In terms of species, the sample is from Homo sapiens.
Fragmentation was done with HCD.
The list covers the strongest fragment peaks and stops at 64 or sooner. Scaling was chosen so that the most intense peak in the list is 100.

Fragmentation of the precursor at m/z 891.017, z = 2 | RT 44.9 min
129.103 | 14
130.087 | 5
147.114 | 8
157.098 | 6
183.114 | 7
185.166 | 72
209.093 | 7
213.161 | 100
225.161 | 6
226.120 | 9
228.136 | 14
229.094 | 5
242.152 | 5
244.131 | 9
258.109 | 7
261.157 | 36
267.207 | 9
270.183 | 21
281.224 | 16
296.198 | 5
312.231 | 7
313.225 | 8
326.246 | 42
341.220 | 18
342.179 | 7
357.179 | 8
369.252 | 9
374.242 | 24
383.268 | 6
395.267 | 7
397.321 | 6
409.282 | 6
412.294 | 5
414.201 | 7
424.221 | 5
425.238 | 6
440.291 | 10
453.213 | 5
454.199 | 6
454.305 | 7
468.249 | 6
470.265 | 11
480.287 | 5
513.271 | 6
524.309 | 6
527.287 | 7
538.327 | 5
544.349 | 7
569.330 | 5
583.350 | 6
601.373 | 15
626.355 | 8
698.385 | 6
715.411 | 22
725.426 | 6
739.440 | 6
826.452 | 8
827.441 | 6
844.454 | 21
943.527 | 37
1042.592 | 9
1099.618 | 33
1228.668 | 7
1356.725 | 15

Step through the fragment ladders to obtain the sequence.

For precursor m/z 891.017 and charge 2+: neutral mass 1780.019 Da.

Here is the y series, read from the C-terminus and starting from water plus a proton (19.018):
y1 147.114: +128.096 = K
y2 261.157: +114.043 = N
y3 374.242: +113.085 = L/I
y5 544.349: +170.107 = tentatively A + V, or G + L/I, order unknown
y6 601.373: +57.024 = G
y7 715.411: +114.038 = N
y8 844.454: +129.043 = E
y9 943.527: +99.073 = V
y10 1042.592: +99.065 = V
y11 1099.618: +57.026 = G
y12 1228.668: +129.050 = E
y 1356.725: +128.057 = tentatively Q, or A + G, order unknown
Interval from the last y ion to the full peptide (MH+): 424.30 = a gap that this step does not resolve

b-ion series, N-terminus onward, starting at 1.007 (a proton):
b2 213.161: +212.154 = tentatively L/I + V, order unknown
b3 326.246: +113.085 = L/I
b 739.440: +413.194 = a gap that this step does not resolve

Across the two ladders, b 326.246 to the complement of y 1356.725: 99.06 = V

From these steps alone: (212.154 Da)LV(128.057 Da)EGVVENG(170.107 Da)LNK. I and L are not distinguished.

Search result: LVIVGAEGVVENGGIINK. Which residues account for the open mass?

- LV: calculated 212.152, observed 212.154
- GA: calculated 128.059, observed 128.057
- GI: calculated 170.106, observed 170.107
Total: 1780.009 Da calculated, 1780.019 Da from the precursor.

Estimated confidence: 0.99
Peaks accounted for: y1-H2O 129.103, y1-NH3 130.087, y1 147.114, internal-VG 157.098, a2 185.166, b2 213.161, internal-IN 228.136, internal-NGG 229.094, y2-NH3 244.131, internal-GAE 258.109, y2 261.157, internal-IVG 270.183, internal-VIV 312.231, b3 326.246, internal-IIN 341.220, internal-NGGI 342.179, internal-VGAE 357.179, internal-VIVG 369.252, y3 374.242, y5 544.349, y6 601.373, y7-NH3 698.385, y7 715.411, b8 739.440, y8-H2O 826.452, y8 844.454, y9 943.527, y10 1042.592, y11 1099.618, y12 1228.668, y14 1356.725